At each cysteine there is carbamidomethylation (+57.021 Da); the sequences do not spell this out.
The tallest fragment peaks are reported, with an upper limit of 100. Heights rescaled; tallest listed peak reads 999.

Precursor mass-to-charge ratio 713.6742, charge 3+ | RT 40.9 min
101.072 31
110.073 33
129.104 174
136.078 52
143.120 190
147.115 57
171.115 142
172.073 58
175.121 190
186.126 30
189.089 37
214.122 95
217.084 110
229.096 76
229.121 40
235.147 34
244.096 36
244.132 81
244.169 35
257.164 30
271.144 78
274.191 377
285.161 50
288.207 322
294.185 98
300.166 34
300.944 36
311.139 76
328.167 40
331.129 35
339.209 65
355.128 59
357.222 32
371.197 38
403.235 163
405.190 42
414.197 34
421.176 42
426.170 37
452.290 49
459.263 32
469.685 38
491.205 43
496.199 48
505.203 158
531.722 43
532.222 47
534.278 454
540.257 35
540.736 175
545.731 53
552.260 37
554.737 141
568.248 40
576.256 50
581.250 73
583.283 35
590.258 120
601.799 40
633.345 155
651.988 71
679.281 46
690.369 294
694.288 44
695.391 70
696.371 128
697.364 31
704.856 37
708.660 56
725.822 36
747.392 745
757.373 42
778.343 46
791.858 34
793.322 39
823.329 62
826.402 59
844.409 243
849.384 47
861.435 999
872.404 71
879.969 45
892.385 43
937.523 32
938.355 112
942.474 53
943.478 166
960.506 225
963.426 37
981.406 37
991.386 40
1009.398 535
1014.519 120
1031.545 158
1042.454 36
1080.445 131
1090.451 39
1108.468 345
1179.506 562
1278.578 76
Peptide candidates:
- TDNPEHEDAVAVNGGVMEVR - 0.99
Mass error: +14.4 ppm
Intensity explained: 71%
Protein match: ATP synthase epsilon chain (atpC, A0AAW9JPK5)
Location: 55-74
Observed mass: 2138.001 Da
Residues the ladder does not order: T1-D2, P4-H6
Fragment annotation:
- y(1)+, 175.12
- y(2)+, 274.19
- y(3)+, 403.24
- y(4)+, 534.28
- y(5)+, 633.35
- y(6)+, 690.37
- y(7)+, 747.39
- y(8)+, 861.44
- y(9)+, 960.51
- y(10)+, 1031.55
- b(2)+, 217.08
- b(3)+, 331.13
- b(6)+, 694.29
- b(7)+, 823.33
- b(8)+, 938.36
- b(8)++, 469.69
- b(9)+, 1009.40
- b(9)++, 505.20
- b(10)+, 1108.47
- b(10)++, 554.74
- b(11)+, 1179.51
- b(11)++, 590.26
- b(12)+, 1278.58
- y(2)-NH3+, 257.16
- y(8)-NH3+, 844.41
- y(9)-NH3+, 943.48
- y(10)-NH3+, 1014.52
- b(9)-H2O+, 991.39
- b(9)-H2O++, 496.20
- b(10)-H2O+, 1090.45
- b(10)-H2O++, 545.73
- b(11)-H2O++, 581.25
- a(2)+, 189.09
- a(9)+, 981.41
- int. AV-CO, 143.12
- int. AV, 171.12
- int. NG, 172.07
- int. VN-CO, 186.13
- int. VN, 214.12
- int. NGG, 229.10
- int. EV, 229.12
- int. VNG, 271.14
- int. AVN, 285.16
- int. VNGG, 328.17
- int. PEHEDA, 679.28
- imm(H), 110.07

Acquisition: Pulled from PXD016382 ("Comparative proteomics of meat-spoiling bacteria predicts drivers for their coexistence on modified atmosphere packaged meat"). Experimental condition: material: bacterial cells; medium: meat simulation medium; time: exponential growth phase. Proteolytic enzyme: trypsin. The instrument was Q Exactive HF-X, and the fragmentation method was HCD.